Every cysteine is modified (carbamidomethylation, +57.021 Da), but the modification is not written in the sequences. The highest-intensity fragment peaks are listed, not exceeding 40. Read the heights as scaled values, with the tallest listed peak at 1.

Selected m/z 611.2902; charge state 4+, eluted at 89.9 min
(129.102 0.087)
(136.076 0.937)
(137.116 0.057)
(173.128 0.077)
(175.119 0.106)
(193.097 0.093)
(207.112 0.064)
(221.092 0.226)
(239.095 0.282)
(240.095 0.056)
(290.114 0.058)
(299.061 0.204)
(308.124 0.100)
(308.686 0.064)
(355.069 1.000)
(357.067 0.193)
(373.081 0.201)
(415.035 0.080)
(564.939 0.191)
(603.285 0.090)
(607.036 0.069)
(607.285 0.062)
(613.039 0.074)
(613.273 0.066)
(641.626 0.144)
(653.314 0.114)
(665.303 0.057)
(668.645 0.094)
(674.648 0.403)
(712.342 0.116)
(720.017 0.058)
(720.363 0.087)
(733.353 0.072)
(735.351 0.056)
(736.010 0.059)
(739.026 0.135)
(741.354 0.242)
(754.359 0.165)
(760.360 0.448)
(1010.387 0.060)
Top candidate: YGSIVDDERLSAEEM[Oxidation]DERRR, 0.90
Chemical formula: C98H160N32O39S
Precursor mass error: +3.1 ppm
Bonds covered: 9 of 19
Organism: Homo sapiens
Precursor neutral mass: 2441.132 Da
What each peak is:
ion	m/z
Y immonium	136.076
y1	175.119
a2	193.097
b2	221.092
b3-H2O	290.114
b3	308.124
y4++	308.686
y13+++	564.939
y14+++	603.285
prec-NH3++++	607.036
prec-NH3++++ isotope	607.285
y15+++	641.626
y16+++	674.648
y17+++	712.342
y18+++	741.354
y19+++	760.360

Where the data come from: The analysed material came from Homo sapiens. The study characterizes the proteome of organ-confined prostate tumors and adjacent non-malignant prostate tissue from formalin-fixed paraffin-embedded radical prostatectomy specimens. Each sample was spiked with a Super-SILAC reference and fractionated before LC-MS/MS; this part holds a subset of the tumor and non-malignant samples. Sample conditions: material: prostate tissue (FFPE radical prostatectomy); extract: whole cell protein extract, SAX fractionated; method: Super-SILAC spike-in reference, Q Exactive. For digestion, trypsin was used. Fragmentation = HCD.